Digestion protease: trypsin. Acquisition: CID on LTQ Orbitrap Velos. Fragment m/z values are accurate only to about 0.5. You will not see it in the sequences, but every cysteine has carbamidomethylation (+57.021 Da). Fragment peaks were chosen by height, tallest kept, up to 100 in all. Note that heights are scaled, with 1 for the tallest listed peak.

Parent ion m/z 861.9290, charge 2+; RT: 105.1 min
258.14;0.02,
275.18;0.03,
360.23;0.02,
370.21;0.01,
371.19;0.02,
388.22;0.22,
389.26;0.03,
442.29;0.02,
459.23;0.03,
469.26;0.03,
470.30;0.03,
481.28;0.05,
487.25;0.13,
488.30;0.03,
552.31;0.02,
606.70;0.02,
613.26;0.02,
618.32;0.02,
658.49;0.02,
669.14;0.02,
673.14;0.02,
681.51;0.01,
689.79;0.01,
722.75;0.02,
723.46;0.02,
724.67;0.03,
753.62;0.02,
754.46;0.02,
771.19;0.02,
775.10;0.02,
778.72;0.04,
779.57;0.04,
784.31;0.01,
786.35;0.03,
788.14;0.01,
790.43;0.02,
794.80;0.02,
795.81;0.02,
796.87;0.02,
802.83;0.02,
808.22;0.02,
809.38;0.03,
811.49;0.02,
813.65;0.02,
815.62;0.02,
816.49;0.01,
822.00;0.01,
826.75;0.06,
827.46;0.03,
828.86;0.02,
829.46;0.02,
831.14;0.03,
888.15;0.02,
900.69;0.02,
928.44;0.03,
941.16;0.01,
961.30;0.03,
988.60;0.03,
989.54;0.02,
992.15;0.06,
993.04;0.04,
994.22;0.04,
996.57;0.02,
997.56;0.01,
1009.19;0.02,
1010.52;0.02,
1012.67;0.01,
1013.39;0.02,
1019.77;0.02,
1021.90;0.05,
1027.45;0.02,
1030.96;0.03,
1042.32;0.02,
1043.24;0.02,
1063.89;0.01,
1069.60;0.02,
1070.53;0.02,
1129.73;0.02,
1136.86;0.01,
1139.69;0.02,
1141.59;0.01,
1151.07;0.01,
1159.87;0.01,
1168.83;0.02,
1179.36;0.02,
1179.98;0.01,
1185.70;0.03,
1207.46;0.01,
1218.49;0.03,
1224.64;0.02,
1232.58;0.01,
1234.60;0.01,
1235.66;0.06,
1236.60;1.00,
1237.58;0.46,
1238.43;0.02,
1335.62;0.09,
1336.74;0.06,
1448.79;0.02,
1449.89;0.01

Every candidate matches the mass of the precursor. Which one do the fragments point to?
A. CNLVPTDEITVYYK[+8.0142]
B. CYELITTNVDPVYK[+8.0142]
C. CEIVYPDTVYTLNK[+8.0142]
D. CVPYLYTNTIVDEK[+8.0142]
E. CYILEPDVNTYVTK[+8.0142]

Pick A, CNLVPTDEITVYYK[+8.0142].

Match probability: 99%
Annotated peaks: 1236.60 is y10, 1237.58 is y10 isotope, 388.22 is b3, 487.25 is b4, 1335.62 is y11, 1336.74 is y11 isotope, 481.28 is y3, 275.18 is b2, 488.30 is b4 isotope, 459.23 is a4, 389.26 is b3 isotope, 470.30 is b4-NH3, 469.26 is b4-H2O, 1448.79 is y12, 1139.69 is y9, 360.23 is a3, 371.19 is b3-NH3, 1449.89 is y12 isotope